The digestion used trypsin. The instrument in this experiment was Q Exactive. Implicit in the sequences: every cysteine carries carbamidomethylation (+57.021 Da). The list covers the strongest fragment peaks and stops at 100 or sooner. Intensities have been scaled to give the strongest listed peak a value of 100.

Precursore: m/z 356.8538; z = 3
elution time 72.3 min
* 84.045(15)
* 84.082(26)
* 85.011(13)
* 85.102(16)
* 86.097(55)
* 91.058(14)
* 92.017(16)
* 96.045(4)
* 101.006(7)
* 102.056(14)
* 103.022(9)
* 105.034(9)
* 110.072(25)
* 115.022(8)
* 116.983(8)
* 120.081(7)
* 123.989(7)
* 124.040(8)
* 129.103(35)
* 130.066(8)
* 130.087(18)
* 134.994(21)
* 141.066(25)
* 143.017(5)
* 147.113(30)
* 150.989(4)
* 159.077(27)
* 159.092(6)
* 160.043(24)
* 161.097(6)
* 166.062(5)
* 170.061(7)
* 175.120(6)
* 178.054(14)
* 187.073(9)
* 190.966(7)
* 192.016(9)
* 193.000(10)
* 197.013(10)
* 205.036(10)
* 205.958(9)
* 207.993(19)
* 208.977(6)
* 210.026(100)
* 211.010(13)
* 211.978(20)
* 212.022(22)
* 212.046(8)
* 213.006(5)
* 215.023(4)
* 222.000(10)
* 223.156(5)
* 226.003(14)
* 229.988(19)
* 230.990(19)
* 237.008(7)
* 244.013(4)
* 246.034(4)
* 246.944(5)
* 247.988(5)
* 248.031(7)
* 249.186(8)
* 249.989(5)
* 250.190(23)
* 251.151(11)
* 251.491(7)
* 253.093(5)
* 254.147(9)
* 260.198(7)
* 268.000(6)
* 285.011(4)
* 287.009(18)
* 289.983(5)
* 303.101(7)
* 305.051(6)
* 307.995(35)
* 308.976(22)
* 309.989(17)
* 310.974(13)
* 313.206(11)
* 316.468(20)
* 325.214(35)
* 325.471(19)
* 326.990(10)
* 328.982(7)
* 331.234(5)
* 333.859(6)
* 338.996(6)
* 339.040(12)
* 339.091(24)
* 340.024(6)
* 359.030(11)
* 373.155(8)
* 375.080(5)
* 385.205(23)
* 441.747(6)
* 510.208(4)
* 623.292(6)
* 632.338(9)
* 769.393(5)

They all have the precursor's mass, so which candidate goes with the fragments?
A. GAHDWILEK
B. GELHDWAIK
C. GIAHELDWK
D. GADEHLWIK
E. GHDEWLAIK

Final answer: B, GELHDWAIK.

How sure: 0.99
Annotation: [(84.05, "imm. E-H2O"), (84.08, "imm. K-NH3"), (86.10, "imm. L/I"), (102.06, "imm. E"), (110.07, "imm. H"), (129.10, "y1-H2O+"), (130.09, "y1-NH3+"), (147.11, "y1+"), (159.08, "a2+"), (159.09, "imm. W"), (187.07, "b2+"), (260.20, "y2+"), (331.23, "y3+"), (385.21, "y6++"), (441.75, "y7++"), (632.34, "y5+"), (769.39, "y6+")]